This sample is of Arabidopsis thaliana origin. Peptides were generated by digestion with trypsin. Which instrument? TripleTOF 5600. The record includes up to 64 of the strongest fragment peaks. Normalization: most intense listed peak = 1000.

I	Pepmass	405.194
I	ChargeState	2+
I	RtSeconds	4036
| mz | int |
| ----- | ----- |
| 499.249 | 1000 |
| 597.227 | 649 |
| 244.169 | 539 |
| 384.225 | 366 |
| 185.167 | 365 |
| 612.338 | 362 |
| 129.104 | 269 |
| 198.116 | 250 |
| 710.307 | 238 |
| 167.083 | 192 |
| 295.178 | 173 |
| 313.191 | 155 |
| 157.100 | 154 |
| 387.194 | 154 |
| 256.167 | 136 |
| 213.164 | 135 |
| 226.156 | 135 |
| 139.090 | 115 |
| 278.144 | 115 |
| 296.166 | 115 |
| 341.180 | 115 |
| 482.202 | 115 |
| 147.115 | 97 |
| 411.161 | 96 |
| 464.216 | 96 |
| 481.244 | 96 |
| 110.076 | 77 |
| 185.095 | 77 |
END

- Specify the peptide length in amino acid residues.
  Residue count: 7.

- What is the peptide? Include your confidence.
  VIDAS[Phospho]PK
ID confidence: 99%

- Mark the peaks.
  y1 147.115
y2 244.169
y3 411.161
y4 482.202
y5 597.227
y6 710.307
y1-H2O 129.104
y2-H2O 226.156
y3-H3PO4 313.191
y4-H3PO4 384.225
y5-H3PO4 499.249
y6-H3PO4 612.338
a2 185.167